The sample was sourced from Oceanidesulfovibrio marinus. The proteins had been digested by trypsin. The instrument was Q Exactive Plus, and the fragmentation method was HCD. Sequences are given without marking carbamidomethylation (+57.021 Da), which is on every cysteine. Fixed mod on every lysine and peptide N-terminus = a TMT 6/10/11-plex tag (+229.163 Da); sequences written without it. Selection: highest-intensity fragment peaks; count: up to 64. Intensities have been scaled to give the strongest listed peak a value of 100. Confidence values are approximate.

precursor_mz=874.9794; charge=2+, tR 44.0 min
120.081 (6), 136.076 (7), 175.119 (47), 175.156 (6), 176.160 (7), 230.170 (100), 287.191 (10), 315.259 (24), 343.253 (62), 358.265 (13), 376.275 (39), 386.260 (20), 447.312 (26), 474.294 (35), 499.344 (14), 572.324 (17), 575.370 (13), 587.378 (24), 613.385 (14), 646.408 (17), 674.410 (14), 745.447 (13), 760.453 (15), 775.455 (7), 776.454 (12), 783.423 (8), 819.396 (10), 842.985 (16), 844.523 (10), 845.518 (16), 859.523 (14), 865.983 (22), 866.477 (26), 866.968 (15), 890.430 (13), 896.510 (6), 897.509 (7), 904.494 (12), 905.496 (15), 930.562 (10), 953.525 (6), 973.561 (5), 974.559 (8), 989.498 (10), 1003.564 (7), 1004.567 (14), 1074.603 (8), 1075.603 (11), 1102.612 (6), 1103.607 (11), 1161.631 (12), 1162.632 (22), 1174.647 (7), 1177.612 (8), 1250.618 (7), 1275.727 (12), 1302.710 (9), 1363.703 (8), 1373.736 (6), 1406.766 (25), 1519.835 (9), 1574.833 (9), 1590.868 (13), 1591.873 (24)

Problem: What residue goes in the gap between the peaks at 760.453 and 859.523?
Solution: A difference of 99.070 is observed; it matches valine (V), residue mass 99.068.

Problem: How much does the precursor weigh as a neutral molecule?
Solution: By the relation M = (m/z − 1.00728) × 2, M is 1747.944 Da.

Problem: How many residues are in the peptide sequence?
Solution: Length: 16 residues.

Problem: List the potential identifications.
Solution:
1. GVLNFVAGGGSTLGDR (99%)

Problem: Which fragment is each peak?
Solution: tag ion = 230.170 | y1 = 175.119 | precursor-H2O^2 M+1 = 866.477 | precursor-H2O^2 = 865.983 | b2 = 386.260 | b5 = 760.453 | b4 = 613.385 | b3 = 499.344 | b6 = 859.523 | a2 = 358.265 | y10 = 890.430 | y11 = 989.498 | y9 = 819.396 | b7 = 930.562 | b1 = 287.191 | b15 = 1574.833 | y14 = 1363.703 | y13 = 1250.618 | imm F = 120.081

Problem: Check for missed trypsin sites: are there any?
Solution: There are none.

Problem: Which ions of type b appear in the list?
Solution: b1, b2, b3, b4, b5, b6, b7 and b15.

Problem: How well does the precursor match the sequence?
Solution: m/z (calc) = 874.9783; error = +1.3 ppm.

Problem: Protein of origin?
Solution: Aldehyde dehydrogenase (aldA, A0ABX6NFV9), residues 197 to 212 (shared; other genes: 1).